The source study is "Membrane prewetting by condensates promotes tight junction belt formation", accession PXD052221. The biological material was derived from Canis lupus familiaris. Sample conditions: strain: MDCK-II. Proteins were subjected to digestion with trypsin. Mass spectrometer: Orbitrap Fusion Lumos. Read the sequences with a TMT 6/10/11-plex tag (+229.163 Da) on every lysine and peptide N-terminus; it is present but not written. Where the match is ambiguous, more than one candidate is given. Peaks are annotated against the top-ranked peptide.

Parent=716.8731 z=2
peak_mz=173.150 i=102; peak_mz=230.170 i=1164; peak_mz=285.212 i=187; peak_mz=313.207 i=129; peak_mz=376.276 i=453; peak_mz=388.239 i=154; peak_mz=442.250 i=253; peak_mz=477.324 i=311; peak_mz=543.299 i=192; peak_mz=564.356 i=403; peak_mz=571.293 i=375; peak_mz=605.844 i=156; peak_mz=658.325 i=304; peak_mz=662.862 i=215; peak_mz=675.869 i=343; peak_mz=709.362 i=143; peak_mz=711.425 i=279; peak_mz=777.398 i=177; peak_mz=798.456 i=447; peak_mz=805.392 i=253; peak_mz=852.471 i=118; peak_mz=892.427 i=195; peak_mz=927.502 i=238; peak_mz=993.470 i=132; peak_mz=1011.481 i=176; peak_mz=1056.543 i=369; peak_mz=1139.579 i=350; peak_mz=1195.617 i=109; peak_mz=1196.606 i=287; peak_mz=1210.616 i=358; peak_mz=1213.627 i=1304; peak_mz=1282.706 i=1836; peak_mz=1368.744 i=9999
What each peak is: 376.276 (y1+); 477.324 (y2+); 564.356 (y3+); 711.425 (y4+); 798.456 (y5+); 927.502 (y6+); 1056.543 (y7+); 442.250 (b2-CH4SO+); 571.293 (b3-CH4SO+); 658.325 (b4-CH4SO+); 805.392 (b5-CH4SO+); 892.427 (b6-CH4SO+); 993.470 (b7-CH4SO+); 230.170 (tag ion)
Call: M[+15.9949]EESFSTK 90%
Mods: oxidation on M1; Formula: C56[13C]8H103N11[15N]2O21S; Theoretical neutral mass: 1431.7321 Da; Precursor mass error: -0.3 ppm; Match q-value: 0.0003; Protein: Thymopoietin (TMPO, A0A8C0RZW8); Position in protein: 684-691; Neutral mass: 1431.732 Da